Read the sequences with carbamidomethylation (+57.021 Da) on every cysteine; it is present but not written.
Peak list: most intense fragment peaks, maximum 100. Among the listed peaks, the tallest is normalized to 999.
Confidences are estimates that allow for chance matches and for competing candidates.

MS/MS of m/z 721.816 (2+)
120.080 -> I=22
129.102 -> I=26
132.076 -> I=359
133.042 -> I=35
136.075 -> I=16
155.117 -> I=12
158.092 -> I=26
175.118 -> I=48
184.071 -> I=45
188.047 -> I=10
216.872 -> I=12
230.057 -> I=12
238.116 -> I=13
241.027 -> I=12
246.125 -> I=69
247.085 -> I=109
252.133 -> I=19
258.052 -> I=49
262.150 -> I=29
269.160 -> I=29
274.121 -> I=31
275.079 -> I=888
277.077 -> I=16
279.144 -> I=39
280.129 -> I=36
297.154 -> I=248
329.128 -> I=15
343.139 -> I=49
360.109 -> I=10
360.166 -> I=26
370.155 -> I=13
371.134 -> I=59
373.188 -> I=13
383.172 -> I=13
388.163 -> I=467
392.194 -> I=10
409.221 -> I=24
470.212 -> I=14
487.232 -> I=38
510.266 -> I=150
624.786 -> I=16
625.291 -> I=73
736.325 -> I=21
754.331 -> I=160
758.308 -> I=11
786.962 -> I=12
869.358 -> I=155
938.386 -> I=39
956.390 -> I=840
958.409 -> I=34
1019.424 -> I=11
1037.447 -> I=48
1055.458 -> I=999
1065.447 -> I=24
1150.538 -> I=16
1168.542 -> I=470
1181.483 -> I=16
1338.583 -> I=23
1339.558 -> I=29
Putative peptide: NCIVSDEDTFSR, 99%
Formula: C58H91N17O24S | Calculated mass: 1441.6144 Da | Intensity explained: 81% | Backbone bonds with an ion: 10 of 11 | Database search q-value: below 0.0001 | Source protein: PAN domain protein (noah-2, Q9XUE5) | Taxon: Caenorhabditis elegans | Residues whose order the peaks leave open: N1-C2
Interpreted peaks: [(175.118, "y1"), (262.150, "y2"), (409.221, "y3"), (510.266, "y4"), (625.291, "y5"), (754.331, "y6"), (869.358, "y7"), (956.390, "y8"), (1055.458, "y9"), (1168.542, "y10"), (275.079, "b2"), (388.163, "b3"), (487.232, "b4"), (158.092, "y1-17"), (392.194, "y3-17"), (736.325, "y6-18"), (938.386, "y8-18"), (1037.447, "y9-18"), (1150.538, "y10-18"), (258.052, "b2-17"), (370.155, "b3-18"), (371.134, "b3-17"), (247.085, "a2"), (360.166, "a3"), (246.125, "CI-28 internal"), (274.121, "CI internal"), (373.188, "CIV internal"), (120.080, "imm(F)"), (133.042, "imm(C(cam))")]

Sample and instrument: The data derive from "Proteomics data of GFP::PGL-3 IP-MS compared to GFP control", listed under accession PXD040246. Taxonomy: Caenorhabditis elegans. Sample details: material: embryos; treatment: heat stress (26 °C); extract: GFP-Trap immunoprecipitation. Peptides were generated by digestion with trypsin. Fragmentation: HCD; instrument: Orbitrap Exploris 480.